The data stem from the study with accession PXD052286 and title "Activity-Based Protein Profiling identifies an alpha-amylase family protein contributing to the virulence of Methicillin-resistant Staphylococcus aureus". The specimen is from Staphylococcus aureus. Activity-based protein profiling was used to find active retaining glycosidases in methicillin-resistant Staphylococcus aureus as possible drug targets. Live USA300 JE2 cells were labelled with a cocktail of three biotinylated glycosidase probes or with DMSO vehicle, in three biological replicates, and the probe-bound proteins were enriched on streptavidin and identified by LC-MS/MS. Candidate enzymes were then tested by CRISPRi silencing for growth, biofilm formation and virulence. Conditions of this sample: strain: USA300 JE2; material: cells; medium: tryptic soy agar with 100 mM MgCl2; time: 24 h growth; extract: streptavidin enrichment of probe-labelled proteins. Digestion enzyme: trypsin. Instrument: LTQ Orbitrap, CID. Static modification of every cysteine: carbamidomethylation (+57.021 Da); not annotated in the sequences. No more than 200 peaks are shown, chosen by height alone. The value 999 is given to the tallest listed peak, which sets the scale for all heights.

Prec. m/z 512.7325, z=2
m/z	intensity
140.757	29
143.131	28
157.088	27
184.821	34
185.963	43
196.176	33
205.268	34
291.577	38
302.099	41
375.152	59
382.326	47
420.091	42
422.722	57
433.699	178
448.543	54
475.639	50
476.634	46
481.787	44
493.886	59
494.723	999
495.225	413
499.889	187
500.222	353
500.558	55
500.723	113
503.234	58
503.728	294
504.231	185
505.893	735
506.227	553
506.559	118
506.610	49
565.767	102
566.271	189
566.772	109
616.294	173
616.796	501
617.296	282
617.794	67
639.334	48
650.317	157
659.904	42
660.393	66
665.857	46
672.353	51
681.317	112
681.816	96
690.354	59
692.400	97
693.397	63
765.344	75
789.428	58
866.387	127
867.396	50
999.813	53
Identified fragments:
  650.317 y(5)
  765.344 y(6) +D
  866.387 y(7) +T
  433.699 y(7) 2+
  375.152 b(4)
  503.728 precursor-H2O 2+
  504.231 precursor-H2O 2+ isotope
  867.396 y(7) isotope
Peptide call: GTTDPYQDK (prob. 0.90)
Molecular formula: C43H65N11O18
Calculated monoisotopic mass: 1023.4509 Da
Matched intensity: 15%
Cleavages seen: 3 of 8
Order not fixed by the main ion series: G1-T2, P5-K9